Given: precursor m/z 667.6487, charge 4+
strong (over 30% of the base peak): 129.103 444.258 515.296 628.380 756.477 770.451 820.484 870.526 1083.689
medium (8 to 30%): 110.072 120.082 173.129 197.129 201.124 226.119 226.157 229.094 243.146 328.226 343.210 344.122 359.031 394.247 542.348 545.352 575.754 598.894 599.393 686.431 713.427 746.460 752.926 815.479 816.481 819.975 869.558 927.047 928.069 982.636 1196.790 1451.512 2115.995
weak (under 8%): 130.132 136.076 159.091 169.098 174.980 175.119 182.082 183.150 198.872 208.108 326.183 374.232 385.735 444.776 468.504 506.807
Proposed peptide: KNPKFSILTVNNDITLLKLATPAR (prob. 99%)
Modifications: none; Chemical formula: C121H207N33O34; Calculated monoisotopic mass: 2666.5483 Da; Error: +6.5 ppm; Order taken from the database: K1-N2, P3-I7, L8-T9, N12-D13, P22-A23
Assigned peaks: [(175.119, "y1+"), (343.210, "y3+"), (444.258, "y4+"), (515.296, "y5+"), (628.380, "y6+"), (756.477, "y7+"), (869.558, "y8+"), (982.636, "y9+"), (1083.689, "y10+"), (542.348, "y10++"), (1196.790, "y11+"), (598.894, "y11++"), (713.427, "y13++"), (770.451, "y14++"), (819.975, "y15++"), (927.047, "y17++"), (243.146, "b2+"), (815.479, "b7+"), (326.183, "y3-NH3+"), (226.119, "b2-NH3+"), (169.098, "PA internal"), (173.129, "SI-CO internal"), (201.124, "SI internal"), (226.157, "PK internal"), (229.094, "NN internal"), (328.226, "ILT internal"), (344.122, "NND internal"), (686.431, "PKFSIL internal"), (120.082, "imm F")]

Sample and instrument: Taxon: Homo sapiens. Acquired with HCD fragmentation.